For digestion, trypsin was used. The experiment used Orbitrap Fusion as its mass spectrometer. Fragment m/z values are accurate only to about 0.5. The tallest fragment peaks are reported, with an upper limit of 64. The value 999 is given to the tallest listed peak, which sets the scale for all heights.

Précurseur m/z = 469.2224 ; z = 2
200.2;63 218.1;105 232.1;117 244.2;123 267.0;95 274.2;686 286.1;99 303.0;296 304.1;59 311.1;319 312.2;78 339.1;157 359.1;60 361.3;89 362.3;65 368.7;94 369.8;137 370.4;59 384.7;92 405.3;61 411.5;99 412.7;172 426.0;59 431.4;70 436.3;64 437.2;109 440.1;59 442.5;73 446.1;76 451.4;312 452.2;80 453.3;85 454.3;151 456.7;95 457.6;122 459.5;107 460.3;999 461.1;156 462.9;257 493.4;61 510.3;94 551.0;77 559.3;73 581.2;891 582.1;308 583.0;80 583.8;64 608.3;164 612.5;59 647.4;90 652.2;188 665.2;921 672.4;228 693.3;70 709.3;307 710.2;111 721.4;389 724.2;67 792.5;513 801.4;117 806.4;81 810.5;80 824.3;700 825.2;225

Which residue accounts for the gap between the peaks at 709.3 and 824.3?
Taking the difference yields 115.0, in agreement with aspartate (D), residue mass 115.0.

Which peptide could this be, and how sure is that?
* LDGADYAGR | very strong, 99%

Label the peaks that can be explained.
- y2, 232.1
- y3, 303.0
- y5, 581.2
- y6, 652.2
- y7, 709.3
- y8, 824.3
- y8++, 412.7
- b3, 286.1
- b4-H2O, 339.1
- precursor-H2O++, 460.3
- y5 13C, 582.1
- y7 13C, 710.2
- y8 13C, 825.2

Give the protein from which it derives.
RRM domain-containing protein (KP509_20G084200, A0A8T2SJ09), residues 163 to 171.

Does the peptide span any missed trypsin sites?
There are none.

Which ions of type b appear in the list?
b3.

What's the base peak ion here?
The identity of the m/z 460.3 peak is precursor-H2O++: the whole peptide after loss of water.